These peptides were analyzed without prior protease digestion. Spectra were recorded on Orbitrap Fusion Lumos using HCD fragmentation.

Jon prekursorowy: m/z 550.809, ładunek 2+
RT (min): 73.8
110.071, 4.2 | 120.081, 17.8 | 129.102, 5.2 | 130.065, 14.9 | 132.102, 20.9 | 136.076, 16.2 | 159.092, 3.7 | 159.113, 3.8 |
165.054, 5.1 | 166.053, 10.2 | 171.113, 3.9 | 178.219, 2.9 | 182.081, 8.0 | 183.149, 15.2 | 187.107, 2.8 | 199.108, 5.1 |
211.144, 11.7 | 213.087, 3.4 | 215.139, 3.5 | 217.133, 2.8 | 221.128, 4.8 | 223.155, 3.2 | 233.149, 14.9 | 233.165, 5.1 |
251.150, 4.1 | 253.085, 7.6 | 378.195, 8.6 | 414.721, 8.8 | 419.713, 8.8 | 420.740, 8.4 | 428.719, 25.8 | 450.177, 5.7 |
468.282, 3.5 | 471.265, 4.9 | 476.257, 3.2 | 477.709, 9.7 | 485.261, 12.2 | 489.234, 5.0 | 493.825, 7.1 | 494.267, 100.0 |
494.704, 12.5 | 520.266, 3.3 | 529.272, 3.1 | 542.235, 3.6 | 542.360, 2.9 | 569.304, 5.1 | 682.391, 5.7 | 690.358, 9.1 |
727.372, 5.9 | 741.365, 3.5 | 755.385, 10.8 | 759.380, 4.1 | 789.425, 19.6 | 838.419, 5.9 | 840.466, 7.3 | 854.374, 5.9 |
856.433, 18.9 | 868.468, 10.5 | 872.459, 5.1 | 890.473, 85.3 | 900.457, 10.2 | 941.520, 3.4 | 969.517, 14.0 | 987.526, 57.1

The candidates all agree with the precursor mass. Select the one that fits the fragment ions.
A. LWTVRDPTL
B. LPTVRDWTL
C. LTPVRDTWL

Candidate B: LPTVRDWTL.

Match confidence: very high, 99%
Fragment ions: y1 (132.10); Imm-W (159.09); int(PT-CO) (171.11); a2 (183.15); int(PT) (199.11); b2 (211.14); y2-H2O (215.14); y2 (233.15); b8-H2O++ (476.26); b8++ (485.26); y8++ (494.27); int(PTVRD) (569.30); b6 (682.39); y5 (690.36); int(PTVRDW) (755.39); y6 (789.43); b7 (868.47); y7-H2O (872.46); y7 (890.47); a8 (941.52); b8 (969.52); y8 (987.53)